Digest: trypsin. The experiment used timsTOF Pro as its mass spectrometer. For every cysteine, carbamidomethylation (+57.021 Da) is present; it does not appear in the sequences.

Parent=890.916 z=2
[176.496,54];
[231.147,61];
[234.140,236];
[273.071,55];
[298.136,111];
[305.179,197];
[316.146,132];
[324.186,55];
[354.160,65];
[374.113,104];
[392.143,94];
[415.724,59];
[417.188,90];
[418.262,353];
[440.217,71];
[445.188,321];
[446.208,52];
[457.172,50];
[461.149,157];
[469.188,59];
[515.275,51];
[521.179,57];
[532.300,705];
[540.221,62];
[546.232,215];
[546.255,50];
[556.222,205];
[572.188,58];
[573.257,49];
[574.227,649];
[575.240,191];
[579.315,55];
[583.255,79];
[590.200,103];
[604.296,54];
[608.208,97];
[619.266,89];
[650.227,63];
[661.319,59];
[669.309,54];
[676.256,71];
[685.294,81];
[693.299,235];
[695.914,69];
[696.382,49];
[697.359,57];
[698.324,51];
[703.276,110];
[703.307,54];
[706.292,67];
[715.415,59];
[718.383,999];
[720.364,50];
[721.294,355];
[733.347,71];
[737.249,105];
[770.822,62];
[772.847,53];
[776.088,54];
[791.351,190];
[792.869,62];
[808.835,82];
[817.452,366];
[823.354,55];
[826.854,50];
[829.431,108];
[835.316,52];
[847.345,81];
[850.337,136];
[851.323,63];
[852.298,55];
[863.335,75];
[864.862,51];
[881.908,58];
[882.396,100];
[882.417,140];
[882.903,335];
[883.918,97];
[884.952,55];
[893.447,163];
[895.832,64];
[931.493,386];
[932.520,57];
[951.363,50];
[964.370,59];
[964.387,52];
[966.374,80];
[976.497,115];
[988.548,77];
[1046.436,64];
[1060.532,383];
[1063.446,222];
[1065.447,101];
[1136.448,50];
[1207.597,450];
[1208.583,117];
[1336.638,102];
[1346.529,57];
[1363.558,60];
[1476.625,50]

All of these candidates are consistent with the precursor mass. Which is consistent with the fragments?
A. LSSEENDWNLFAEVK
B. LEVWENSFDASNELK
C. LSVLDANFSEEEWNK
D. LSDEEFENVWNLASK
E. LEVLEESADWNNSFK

LSDEEFENVWNLASK, choice D.

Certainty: almost certain
Fragment assignments: {"y2 +SK": 234.14, "y3 +A": 305.18, "y4 +L": 418.26, "y5 +N": 532.30, "y6 +W": 718.38, "y7 +V": 817.45, "y8 +N": 931.49, "y9 +E": 1060.53, "y10 +F": 1207.60, "y10++": 604.30, "y11 +E": 1336.64, "y12++ +E": 733.35, "b3 +LSD": 316.15, "b4 +E": 445.19, "b5 +E": 574.23, "b6 +F": 721.29, "b7 +E": 850.34, "b8 +N": 964.39, "b9 +V": 1063.45, "b11 +WN": 1363.56, "b12 +L": 1476.63, "y5-NH3": 515.28, "b3-H2O": 298.14, "b5-H2O": 556.22, "b6-H2O": 703.28, "b9-NH3": 1046.44, "b11-NH3": 1346.53, "a5": 546.23, "a6": 693.30, "precursor-H2O++": 881.91, "precursor-NH3++": 882.40, "internal DEE": 374.11, "internal SDEE": 461.15, "internal DEEF": 521.18}